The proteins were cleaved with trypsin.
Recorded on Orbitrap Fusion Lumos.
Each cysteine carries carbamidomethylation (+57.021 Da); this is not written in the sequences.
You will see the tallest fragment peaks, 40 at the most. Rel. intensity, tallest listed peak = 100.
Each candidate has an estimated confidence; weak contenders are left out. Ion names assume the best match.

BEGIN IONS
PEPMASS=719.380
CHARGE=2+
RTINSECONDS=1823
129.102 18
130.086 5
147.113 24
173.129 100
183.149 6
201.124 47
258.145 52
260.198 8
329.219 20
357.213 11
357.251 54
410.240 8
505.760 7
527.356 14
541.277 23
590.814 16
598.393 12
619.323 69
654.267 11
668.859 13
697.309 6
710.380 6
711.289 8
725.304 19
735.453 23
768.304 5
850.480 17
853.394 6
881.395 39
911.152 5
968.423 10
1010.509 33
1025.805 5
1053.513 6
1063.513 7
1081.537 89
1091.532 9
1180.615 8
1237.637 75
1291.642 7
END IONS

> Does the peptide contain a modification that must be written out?
Negative.

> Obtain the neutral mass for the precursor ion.
Result 1436.745 Da; calc: (m/z − 1.00728) × 2.

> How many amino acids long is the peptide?
It has 14 residues.

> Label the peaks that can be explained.
y1 147.113, y2 260.198, y3 357.251, y5 527.356, y6 598.393, y7 735.453, y8 850.480, y9 1010.509, y9++ 505.760, y10++ 541.277, y11 1180.615, y11++ 590.814, y12 1237.637, y12++ 619.323, y13++ 668.859, b2 201.124, b3 258.145, b4 357.213, b10 968.423, b13 1291.642, y1-H2O 129.102, y1-NH3 130.086, b5-H2O 410.240, a2 173.129, a4 329.219, precursor-H2O++ 710.380

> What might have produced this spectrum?
TVGVACDHAGLPLK, 0.99

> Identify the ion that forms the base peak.
The ion a2 gives the peak at m/z 173.129; it corresponds to the first 2 residues (TV), charge 1+, minus CO.

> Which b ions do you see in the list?
b2, b3, b4, b10 and b13.